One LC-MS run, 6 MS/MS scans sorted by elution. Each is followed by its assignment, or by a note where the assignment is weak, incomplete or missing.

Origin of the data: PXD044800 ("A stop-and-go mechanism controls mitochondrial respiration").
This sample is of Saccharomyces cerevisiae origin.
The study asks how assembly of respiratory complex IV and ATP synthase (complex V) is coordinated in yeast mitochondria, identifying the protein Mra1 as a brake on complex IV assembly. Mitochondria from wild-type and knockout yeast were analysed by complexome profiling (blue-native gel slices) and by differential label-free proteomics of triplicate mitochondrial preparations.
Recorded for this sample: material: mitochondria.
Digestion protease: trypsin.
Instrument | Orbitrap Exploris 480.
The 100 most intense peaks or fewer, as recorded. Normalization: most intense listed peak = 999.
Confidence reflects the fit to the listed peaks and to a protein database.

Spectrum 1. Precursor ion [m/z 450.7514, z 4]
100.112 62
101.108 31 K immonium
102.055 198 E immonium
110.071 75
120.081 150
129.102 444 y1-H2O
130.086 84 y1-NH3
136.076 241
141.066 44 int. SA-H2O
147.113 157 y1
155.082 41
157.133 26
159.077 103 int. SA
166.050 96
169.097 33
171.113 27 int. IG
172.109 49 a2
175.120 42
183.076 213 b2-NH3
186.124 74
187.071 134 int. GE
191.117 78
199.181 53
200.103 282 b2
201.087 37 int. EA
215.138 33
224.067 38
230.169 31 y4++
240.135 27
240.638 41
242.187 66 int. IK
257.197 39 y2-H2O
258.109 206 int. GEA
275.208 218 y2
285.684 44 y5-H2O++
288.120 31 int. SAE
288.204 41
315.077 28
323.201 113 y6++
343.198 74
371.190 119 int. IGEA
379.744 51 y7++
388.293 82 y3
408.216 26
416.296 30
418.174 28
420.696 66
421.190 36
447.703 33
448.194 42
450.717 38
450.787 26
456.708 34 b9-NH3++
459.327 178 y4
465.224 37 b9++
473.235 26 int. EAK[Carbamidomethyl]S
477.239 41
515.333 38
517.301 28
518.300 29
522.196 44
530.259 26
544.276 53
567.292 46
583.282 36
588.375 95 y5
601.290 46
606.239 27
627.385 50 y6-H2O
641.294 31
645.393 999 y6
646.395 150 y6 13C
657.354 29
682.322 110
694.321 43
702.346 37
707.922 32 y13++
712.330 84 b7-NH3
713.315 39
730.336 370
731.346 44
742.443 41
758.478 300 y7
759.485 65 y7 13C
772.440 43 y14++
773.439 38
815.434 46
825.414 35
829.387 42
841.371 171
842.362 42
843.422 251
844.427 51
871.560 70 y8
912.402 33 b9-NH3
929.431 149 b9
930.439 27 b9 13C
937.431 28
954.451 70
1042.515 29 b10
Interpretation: AQGEAK[Carbamidomethyl]SAELIGEAIKK
Chance of being right: 65%
Not ruled out: AQGEAKSAE[Carbamidomethyl]LIGEAIKK, 5%; something unlisted, 30%

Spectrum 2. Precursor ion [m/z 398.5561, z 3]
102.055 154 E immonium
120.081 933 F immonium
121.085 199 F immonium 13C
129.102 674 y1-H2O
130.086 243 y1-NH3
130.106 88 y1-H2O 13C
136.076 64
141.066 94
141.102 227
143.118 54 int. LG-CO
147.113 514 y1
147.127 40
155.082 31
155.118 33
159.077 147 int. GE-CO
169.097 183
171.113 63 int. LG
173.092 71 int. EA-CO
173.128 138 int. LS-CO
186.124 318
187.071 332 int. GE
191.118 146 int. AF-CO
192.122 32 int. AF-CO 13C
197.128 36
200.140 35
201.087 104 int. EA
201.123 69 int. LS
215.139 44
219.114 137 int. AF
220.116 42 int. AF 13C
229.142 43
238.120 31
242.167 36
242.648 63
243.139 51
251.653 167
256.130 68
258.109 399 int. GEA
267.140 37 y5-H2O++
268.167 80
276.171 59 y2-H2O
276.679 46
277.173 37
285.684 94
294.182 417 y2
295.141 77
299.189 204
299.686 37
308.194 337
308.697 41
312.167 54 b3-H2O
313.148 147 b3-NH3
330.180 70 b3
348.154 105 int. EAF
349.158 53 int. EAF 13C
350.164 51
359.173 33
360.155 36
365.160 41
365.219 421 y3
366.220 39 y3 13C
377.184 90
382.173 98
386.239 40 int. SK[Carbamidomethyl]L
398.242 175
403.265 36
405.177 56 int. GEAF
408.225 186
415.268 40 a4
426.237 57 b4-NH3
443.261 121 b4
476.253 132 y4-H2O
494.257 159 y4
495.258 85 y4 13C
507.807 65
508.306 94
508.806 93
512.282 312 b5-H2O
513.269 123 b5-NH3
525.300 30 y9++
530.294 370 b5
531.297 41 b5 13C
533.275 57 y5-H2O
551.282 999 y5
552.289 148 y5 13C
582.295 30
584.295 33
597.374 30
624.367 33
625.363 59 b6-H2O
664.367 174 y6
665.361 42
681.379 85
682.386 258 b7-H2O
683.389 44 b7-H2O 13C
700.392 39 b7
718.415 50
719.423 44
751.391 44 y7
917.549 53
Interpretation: GSK[Carbamidomethyl]LSLGEAFK
Chance of being right: 50%
Not ruled out: [Carbamidomethyl]-GSKLSLGEAFK, 35%

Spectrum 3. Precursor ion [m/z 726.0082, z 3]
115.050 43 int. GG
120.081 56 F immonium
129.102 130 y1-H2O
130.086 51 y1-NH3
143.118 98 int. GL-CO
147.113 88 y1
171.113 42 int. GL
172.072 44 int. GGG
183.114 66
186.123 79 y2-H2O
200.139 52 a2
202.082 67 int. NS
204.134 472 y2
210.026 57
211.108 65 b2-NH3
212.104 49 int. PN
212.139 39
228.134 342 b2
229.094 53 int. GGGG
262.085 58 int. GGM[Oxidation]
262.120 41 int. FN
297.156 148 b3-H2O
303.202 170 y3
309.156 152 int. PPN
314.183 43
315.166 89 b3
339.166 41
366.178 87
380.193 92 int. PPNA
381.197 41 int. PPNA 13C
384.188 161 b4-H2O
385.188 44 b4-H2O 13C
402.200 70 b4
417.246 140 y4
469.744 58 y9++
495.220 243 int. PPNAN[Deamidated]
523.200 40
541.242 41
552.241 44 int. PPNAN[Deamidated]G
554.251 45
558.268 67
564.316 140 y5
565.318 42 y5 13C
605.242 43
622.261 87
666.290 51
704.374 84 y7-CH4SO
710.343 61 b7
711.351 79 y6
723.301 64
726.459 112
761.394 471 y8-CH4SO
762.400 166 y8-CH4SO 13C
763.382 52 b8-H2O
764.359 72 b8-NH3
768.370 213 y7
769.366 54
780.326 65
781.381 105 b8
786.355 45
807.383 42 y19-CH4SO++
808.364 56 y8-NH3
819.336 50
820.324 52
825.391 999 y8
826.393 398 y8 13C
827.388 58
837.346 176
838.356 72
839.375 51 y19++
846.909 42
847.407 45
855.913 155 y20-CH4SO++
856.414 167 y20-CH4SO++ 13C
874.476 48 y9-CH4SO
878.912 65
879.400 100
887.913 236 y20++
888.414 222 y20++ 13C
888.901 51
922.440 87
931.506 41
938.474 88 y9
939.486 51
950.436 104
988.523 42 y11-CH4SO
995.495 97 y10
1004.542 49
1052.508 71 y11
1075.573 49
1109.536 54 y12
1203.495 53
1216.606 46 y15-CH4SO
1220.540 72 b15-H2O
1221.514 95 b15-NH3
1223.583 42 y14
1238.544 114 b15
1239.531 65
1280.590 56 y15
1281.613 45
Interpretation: INSSPPNAN[Deamidated]GGGGGGLGGM[Oxidation]FNVGK
Chance of being right: 95%
Not ruled out: none found

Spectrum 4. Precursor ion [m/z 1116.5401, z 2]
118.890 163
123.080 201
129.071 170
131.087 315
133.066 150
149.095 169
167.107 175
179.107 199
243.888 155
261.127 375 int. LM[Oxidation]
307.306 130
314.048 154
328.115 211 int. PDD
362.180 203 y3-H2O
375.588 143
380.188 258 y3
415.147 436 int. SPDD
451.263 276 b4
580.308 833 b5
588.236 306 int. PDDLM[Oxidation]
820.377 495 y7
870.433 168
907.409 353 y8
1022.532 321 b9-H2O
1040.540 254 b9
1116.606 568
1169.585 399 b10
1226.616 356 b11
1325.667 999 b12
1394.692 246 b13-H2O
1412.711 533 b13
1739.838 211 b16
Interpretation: LSLHEPYTVEGVSPDDLM[Oxidation]LT
Chance of being right: 90%
Not ruled out: none found

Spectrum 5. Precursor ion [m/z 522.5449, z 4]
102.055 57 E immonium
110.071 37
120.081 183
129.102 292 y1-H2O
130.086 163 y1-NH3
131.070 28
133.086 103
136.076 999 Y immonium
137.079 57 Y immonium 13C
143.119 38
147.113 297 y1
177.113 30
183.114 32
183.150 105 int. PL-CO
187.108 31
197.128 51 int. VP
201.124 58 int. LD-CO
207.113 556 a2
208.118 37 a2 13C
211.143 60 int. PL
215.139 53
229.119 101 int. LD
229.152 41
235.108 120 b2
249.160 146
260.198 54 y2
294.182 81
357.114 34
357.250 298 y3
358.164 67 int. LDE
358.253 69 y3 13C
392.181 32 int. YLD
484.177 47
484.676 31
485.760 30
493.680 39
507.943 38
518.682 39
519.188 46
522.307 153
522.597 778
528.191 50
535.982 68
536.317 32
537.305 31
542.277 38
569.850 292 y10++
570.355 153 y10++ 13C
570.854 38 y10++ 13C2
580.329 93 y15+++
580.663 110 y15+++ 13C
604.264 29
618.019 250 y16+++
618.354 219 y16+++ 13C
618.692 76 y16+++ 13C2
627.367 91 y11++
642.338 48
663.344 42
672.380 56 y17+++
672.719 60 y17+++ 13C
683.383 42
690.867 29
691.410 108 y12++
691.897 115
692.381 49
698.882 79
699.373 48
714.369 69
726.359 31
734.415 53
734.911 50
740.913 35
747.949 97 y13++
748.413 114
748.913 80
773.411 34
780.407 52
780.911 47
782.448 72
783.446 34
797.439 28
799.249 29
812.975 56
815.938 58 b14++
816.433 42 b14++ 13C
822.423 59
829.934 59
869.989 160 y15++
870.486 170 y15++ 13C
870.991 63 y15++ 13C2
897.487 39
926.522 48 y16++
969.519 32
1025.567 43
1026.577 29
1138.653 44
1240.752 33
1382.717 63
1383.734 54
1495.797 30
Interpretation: AYLDELKDVRQELGVPLK selected as M+1
Chance of being right: 99%
Not ruled out: none found

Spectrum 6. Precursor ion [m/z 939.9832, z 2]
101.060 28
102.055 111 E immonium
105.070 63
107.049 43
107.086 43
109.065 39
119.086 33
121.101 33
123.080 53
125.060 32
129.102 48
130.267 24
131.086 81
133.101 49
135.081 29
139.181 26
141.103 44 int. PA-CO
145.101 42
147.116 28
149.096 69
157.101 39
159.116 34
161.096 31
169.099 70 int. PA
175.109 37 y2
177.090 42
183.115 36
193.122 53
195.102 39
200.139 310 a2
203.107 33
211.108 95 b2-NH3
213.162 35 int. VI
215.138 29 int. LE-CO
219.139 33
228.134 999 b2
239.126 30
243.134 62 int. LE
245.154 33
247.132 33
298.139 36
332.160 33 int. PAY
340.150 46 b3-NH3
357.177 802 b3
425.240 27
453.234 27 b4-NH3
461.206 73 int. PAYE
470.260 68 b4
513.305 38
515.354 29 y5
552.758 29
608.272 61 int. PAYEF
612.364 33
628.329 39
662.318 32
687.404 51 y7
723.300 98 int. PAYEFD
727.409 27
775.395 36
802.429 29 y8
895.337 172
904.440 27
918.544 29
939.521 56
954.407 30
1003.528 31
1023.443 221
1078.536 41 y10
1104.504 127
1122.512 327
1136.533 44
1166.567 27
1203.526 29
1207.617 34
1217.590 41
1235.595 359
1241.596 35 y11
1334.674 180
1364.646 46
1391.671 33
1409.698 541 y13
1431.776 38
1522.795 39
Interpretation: NLEIPAYEFDGDKVIVG
Chance of being right: 90%
Not ruled out: none found